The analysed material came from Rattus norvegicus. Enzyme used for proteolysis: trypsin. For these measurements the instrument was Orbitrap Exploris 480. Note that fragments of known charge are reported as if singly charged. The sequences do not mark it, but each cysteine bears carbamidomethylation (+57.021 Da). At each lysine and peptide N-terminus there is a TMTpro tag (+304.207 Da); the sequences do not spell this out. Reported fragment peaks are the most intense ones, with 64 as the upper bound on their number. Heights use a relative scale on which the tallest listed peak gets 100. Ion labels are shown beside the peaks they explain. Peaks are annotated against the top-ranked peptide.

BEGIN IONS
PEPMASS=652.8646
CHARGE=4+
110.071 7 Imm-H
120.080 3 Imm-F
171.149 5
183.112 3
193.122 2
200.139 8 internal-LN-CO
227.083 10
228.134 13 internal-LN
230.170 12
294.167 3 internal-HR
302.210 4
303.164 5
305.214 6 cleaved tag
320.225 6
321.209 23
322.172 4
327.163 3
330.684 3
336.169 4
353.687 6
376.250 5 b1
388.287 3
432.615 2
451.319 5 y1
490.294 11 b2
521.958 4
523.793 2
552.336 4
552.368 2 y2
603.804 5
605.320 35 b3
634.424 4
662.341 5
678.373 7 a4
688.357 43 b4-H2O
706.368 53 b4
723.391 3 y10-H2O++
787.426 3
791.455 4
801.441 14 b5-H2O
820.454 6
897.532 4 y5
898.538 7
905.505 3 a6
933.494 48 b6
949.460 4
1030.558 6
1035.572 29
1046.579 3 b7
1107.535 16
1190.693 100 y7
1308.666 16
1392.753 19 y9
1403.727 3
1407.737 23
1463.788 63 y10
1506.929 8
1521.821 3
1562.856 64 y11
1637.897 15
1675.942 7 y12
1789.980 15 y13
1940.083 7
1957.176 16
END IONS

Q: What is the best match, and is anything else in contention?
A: ANDTLNIVASDHRPFTTK - confident, 99%